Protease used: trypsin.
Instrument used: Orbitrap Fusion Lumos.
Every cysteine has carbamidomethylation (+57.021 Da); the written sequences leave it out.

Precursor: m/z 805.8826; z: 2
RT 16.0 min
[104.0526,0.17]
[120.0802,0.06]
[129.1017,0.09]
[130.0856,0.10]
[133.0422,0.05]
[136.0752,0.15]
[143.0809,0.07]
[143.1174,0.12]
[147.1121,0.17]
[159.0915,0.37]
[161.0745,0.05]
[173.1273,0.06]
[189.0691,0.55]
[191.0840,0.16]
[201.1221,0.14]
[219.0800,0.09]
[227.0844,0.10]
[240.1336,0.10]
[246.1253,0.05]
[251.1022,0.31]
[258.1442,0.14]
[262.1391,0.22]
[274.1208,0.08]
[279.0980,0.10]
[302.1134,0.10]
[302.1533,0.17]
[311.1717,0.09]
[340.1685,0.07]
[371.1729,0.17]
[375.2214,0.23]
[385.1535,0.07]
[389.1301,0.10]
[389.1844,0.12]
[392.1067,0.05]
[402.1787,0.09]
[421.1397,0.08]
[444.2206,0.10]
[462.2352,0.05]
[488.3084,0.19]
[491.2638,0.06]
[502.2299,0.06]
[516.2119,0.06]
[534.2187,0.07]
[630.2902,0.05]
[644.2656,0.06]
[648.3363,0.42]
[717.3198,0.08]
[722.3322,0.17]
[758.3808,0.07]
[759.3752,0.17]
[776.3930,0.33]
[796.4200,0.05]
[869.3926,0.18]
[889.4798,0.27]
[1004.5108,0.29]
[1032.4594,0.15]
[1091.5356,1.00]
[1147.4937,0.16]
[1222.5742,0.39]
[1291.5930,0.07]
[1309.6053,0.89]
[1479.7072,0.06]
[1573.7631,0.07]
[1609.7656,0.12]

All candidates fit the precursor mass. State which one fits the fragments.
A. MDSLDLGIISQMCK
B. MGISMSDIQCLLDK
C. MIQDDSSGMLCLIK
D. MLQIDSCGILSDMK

B fits best. Looking at matched b and y ions, we get 2 for A, 15 for B, 2 for C and 2 for D.

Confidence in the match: high
Peak assignments: 1091.54: y_9+, 1309.61: y_11+, 189.07: b_2+, 648.34: y_5+, 1222.57: y_10+, 776.39: y_6+, 1004.51: y_8+, 889.48: y_7+, 375.22: y_3+, 262.14: y_2+, 488.31: y_4+, 302.15: b_3+, 147.11: y_1+, 759.38: y_6-NH3+, 104.05: imm M, 371.17: b_4-H2O+, 191.08: int(SM-CO), 258.14: int(GIS), 201.12: int(IS), 389.18: b_4+, 130.09: y_1-NH3+, 240.13: int(GIS-H2O), 129.10: y_1-H2O+, 402.18: int(IQC), 219.08: int(SM), 274.12: int(CL), 421.14: int(SMSD), 758.38: y_6-H2O+, 1291.59: y_11-H2O+, 502.23: int(CLLD), 1479.71: y_13+, 173.13: int(IS-CO), 161.07: a_2+, 246.13: int(CL-CO), 133.04: imm C(cam)
Another precursor seems to contribute: DYWDYFCACLAK, 2+, precursor 806.33. Ions: 279.10: b_2+, 491.26: y_4+, 722.33: y_6+, 869.39: y_7+, 1032.46: y_8+, 1147.49: y_9+